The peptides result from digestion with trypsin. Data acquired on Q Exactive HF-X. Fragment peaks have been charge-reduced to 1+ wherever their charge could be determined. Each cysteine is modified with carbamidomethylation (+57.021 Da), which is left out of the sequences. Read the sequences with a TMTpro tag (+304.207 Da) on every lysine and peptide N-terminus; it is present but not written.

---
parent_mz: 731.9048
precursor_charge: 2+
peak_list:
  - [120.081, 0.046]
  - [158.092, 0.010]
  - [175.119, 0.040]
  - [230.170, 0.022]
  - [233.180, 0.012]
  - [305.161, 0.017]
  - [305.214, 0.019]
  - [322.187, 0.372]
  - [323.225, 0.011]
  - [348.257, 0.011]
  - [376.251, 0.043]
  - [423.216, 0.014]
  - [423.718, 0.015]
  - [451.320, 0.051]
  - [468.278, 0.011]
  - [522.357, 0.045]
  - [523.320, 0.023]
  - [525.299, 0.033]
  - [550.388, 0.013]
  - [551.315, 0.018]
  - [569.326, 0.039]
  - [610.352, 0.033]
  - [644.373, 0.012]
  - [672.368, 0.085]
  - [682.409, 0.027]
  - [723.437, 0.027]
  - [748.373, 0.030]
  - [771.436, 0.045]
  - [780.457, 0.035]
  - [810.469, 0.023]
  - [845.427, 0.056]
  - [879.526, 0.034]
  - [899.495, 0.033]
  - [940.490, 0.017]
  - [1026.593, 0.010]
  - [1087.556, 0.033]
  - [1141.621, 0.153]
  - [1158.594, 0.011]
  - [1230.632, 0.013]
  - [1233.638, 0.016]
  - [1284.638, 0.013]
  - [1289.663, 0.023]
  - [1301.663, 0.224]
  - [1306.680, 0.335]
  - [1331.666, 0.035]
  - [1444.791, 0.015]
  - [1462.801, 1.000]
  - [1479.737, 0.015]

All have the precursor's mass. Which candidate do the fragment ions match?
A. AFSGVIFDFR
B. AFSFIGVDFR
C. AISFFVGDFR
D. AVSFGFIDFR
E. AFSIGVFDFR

E; AFSIGVFDFR.

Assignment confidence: confident, 99%
Peak labels:
* 1462.801 = parent
* 322.187 = y(2)
* 1141.621 = b(8)
* 120.081 = imm(F)
* 376.251 = b(1)
* 175.119 = y(1)
* 780.457 = b(5)
* 879.526 = b(6)
* 1087.556 = y(9)
* 610.352 = b(3)
* 723.437 = b(4)
* 523.320 = b(2)
* 305.214 = cleaved tag
* 305.161 = y(2)-NH3
* 940.490 = y(8)
* 348.257 = a(1)
* 1026.593 = b(7)
* 158.092 = y(1)-NH3